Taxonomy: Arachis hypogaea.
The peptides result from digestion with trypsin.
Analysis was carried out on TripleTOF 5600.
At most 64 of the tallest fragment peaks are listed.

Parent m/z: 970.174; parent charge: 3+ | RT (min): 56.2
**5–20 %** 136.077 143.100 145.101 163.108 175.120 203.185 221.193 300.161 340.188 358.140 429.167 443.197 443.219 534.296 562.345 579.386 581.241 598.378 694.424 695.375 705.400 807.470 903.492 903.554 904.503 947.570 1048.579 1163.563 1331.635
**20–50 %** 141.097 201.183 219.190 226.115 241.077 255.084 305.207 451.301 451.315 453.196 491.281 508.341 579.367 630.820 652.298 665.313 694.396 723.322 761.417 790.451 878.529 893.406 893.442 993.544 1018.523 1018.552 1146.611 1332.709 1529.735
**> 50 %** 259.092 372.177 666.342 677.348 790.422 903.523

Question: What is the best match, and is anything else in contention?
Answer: (+304.21)-WADLIDQNASELAALDAIDAGK(+304.21) 99%

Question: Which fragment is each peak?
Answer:
y1 +K(+304.21) 451.315
y2 +G 508.341
y3 +A 579.386
y4 +D 694.396
y6 +AI 878.529
y7 +D 993.544
b3 +(+304.21)-WAD 677.348
b4 +L 790.451
b5 +I 903.523
b6 +D 1018.552
b7 +Q 1146.611
y3-NH3 562.345
b11-H2O 1529.735

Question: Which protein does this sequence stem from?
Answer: Aldehyde dehydrogenase 1 (Ahy_B05g074906, A0A444Z013), residues 89 to 110; it is shared, with other genes numbering 1.